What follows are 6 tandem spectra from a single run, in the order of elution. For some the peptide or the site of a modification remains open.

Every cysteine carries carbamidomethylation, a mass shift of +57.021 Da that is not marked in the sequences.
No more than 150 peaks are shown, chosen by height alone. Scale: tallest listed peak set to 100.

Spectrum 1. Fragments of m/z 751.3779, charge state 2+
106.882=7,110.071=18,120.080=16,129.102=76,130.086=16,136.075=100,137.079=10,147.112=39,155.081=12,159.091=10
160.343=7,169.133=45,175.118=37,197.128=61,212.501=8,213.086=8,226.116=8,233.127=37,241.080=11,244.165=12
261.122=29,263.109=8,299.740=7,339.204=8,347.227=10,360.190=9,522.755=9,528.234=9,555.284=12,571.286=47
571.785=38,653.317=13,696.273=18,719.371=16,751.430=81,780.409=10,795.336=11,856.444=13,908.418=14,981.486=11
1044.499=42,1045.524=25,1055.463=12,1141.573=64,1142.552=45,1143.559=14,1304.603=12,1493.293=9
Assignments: H immonium = 110.071, y1-H2O = 129.102, y1-NH3 = 130.086, Y immonium = 136.075, Y immonium M+1 = 137.079, y1 = 147.112, int. PG = 155.081, a2 = 169.133, b2 = 197.128, int. PY-CO = 233.127, int. PY = 261.122, y3 = 347.227, b3 = 360.190, y10 2+ = 522.755, b10 2+ = 528.234, y11 2+ = 571.286, y11 2+ M+1 = 571.785, y8 = 856.444, y10 = 1044.499, b10 = 1055.463, y11 = 1141.573, y12 = 1304.603
Proposed sequence: VPYPGMTGHDVLSK isolated at M+1, probability 0.99
Chemical formula: C67H105N17O20S
Monoisotopic mass: 1499.7442 Da
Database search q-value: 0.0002

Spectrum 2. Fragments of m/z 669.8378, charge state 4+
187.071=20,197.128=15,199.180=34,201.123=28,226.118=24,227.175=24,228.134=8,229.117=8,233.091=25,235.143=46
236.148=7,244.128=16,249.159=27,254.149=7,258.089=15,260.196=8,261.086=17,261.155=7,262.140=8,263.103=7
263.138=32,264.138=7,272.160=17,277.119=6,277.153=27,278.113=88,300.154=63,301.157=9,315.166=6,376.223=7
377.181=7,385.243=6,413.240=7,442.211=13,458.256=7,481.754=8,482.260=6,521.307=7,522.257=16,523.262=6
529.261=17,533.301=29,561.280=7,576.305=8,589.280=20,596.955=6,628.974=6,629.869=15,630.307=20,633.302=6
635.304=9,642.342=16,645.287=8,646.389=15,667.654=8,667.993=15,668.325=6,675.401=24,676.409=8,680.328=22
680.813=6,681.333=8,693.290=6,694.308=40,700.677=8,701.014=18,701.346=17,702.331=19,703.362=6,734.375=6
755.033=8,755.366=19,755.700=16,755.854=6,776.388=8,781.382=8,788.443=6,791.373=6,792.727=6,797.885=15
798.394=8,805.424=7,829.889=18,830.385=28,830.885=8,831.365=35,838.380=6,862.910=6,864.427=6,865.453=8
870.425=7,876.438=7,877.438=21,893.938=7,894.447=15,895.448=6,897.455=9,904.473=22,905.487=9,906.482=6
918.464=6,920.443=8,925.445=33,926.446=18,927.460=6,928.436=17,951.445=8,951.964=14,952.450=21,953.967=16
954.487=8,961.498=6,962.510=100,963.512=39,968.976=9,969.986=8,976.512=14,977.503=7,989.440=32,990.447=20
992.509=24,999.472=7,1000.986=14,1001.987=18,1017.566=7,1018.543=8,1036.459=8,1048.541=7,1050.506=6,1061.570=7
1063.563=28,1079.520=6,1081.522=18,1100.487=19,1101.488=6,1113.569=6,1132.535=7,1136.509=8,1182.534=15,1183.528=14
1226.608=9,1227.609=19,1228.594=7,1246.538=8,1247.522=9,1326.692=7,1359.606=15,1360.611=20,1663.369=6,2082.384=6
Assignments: b2 = 187.071, y2-H2O = 244.128, y2 = 262.140, a3 = 272.160, b3 = 300.154, b3 M+1 = 301.157, int. KGE = 315.166, int. IYV = 376.223, a4 = 385.243, b4 = 413.240, y4 = 522.257, y4 M+1 = 523.262, b5 = 576.305, y6-CH4SO = 630.307, y18 3+ = 667.654, y18 3+ M+1 = 667.993, y18 3+ M+2 = 668.325, y12 2+ = 680.328, y6 = 694.308, y19 3+ = 700.677, y19 3+ M+1 = 701.014, y19 3+ M+2 = 701.346, y20 3+ = 755.033, y20 3+ M+1 = 755.366, y20 3+ M+2 = 755.700, y21 3+ = 792.727, y15-CH4SO 2+ = 797.885, y15 2+ = 829.889, y15 2+ M+1 = 830.385, y15 2+ M+2 = 830.885, y7 = 831.365, y16 2+ = 893.938, y16 2+ M+1 = 894.447, y17 2+ = 951.445, y9 = 989.440, y9 M+1 = 990.447, y18 2+ = 1000.986, b9 = 1017.566, y19 2+ = 1050.506, y10-NH3 = 1100.487, y10-NH3 M+1 = 1101.488, y11-CH4SO = 1182.534, y11-CH4SO M+1 = 1183.528, y11 = 1246.538, y12 = 1359.606, y12 M+1 = 1360.611
Proposed sequence: ADIIYVVDKGEIIEQGTHGDLM[Oxidation]DK isolated at M+1, probability 0.99
Chemical formula: C116H187N29O41S
Monoisotopic mass: 2674.3160 Da
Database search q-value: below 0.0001

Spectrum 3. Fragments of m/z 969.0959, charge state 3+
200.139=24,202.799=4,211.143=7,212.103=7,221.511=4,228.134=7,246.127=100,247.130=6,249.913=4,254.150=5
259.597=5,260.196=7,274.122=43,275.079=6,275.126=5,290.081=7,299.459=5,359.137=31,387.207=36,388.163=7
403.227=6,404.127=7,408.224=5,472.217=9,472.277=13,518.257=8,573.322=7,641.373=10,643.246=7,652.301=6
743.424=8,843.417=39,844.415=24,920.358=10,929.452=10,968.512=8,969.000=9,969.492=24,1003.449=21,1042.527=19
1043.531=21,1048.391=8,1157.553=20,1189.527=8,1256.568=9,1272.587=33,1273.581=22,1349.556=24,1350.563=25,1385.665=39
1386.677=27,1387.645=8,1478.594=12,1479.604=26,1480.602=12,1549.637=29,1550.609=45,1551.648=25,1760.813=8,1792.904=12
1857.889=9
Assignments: a2 = 246.127, a2 M+1 = 247.130, y2 = 260.196, b2 = 274.122, b2 M+1 = 275.126, int. PNM[Oxidation] = 359.137, b3 = 388.163, int. PNM[Oxidation]I = 472.217, y5 = 641.373, y10 = 1042.527, y10 M+1 = 1043.531, b8 = 1048.391, y11 = 1157.553, y12 = 1272.587, y12 M+1 = 1273.581, y13 = 1385.665, y13 M+1 = 1386.677
Proposed sequence: CINCEGWQPNM[Oxidation]ILDDGGDATHLMLK isolated at M+1, probability 0.50 / CINCEGWQPN[Deamidated]M[Oxidation]ILDDGGDATHLMLK, probability 0.35
A deamidated peptide is hard to tell from a heavier isotope of the unmodified one.

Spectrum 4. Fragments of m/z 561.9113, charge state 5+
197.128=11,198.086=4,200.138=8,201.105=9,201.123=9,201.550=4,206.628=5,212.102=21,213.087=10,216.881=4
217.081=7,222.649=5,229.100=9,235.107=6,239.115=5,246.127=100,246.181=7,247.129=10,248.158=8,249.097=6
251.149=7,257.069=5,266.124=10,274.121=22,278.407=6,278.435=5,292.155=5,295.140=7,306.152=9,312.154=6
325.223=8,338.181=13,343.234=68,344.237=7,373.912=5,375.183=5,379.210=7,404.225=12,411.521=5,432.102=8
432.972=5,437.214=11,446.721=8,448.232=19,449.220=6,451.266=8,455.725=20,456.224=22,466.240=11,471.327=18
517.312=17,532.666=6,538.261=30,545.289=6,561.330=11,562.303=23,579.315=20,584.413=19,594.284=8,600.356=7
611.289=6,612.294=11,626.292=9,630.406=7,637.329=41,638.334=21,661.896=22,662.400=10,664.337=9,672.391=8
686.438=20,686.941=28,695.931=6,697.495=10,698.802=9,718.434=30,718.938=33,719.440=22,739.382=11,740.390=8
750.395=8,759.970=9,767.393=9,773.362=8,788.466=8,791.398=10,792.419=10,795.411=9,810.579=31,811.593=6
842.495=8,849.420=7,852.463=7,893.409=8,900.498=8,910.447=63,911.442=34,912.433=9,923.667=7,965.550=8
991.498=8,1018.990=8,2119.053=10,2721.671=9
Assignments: a2 = 246.127, y2 = 246.181, a2 M+1 = 247.129, b2 = 274.121, b5 2+ = 306.152, y3-H2O = 325.223, int. VTH = 338.181, y3 = 343.234, y3 M+1 = 344.237, int. HLAD = 437.214, b8-H2O 2+ = 446.721, int. IVTH = 451.266, b8 2+ = 455.725, b4-H2O = 456.224, y4 = 471.327, y5 = 584.413, b5 = 611.289, b5 M+1 = 612.294, y11 2+ = 661.896, y11 2+ M+1 = 662.400, y12-CH4SO 2+ = 686.438, y12-CH4SO 2+ M+1 = 686.941, y6 = 697.495, y12 2+ = 718.434, y12 2+ M+1 = 718.938, y12 2+ M+2 = 719.440, b7 = 795.411, y7 = 810.579, y14 2+ = 842.495, b8 = 910.447, b8 M+1 = 911.442, y8 = 923.667
Proposed sequence: CIVTHLADPNTFLM[Oxidation]DHLLLLKPVK isolated at M+1, probability 0.95
Chemical formula: C128H210N32O34S2
Monoisotopic mass: 2803.5129 Da
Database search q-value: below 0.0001

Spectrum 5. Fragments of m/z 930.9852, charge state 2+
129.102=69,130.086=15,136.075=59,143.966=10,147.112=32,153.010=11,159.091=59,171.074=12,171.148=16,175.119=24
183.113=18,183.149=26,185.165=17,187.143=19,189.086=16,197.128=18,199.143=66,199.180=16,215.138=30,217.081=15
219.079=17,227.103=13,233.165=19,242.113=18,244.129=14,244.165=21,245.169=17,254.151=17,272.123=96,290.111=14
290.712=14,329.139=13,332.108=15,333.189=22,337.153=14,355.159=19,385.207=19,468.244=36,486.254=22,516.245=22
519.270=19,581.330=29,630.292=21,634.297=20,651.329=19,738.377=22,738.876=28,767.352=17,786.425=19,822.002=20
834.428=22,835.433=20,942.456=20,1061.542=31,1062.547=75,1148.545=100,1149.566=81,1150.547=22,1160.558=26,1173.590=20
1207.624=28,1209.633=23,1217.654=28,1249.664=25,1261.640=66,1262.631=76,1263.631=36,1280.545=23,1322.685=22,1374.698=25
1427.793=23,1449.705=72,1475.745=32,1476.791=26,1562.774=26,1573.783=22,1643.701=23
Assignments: y1-H2O = 129.102, y1-NH3 = 130.086, y1 = 147.112, W immonium = 159.091, a3 = 244.129, b3 = 272.123, y2 = 333.189, b4 = 385.207, b5-H2O = 468.244, b5 = 486.254, y3 = 519.270, b6-H2O = 581.330, y4 = 634.297, y12 2+ = 738.377, y12 2+ M+1 = 738.876, y9 = 1148.545, b12-NH3 = 1209.633, y10 = 1261.640
Proposed sequence: GDVLTLLNSANKDWWK isolated at M+1, probability 0.99
Chemical formula: C85H130N22O25
Monoisotopic mass: 1858.9577 Da
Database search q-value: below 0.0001

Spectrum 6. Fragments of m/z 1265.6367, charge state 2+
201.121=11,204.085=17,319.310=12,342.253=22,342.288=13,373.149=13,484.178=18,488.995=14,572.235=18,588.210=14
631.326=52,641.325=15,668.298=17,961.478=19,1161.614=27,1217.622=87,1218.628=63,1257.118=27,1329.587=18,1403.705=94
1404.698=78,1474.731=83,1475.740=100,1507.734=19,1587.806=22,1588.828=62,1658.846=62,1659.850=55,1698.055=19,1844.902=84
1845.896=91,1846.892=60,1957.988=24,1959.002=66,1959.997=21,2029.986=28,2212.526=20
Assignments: int. SL = 201.121, int. ADW = 373.149, b4-NH3 = 484.178, b5 = 572.235, y5 = 631.326, b6-NH3 = 668.298, y11 = 1217.622, y11 M+1 = 1218.628, y12 = 1403.705, y12 M+1 = 1404.698, y13 = 1474.731, y13 M+1 = 1475.740, y14 = 1587.806, y15 = 1658.846, y15 M+1 = 1659.850, y17 = 1844.902, y17 M+1 = 1845.896, y17 M+2 = 1846.892, y18 = 1957.988, y18 M+1 = 1959.002, y18 M+2 = 1959.997
Proposed sequence: QADWALGEALAWGSLLSEGYHVR isolated at M+1, probability 0.90
Chemical formula: C115H169N31O34
Monoisotopic mass: 2528.2448 Da
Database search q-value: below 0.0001

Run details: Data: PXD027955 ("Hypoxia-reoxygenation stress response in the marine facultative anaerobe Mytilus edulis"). This sample is of Mytilus edulis origin. Sample details: material: digestive gland mitochondria; extract: phosphoprotein enrichment; treatment: hypoxia-reoxygenation (10 min anoxia, 15 min reoxygenation). Peptides were generated by digestion with trypsin. The peptides were measured on Q Exactive.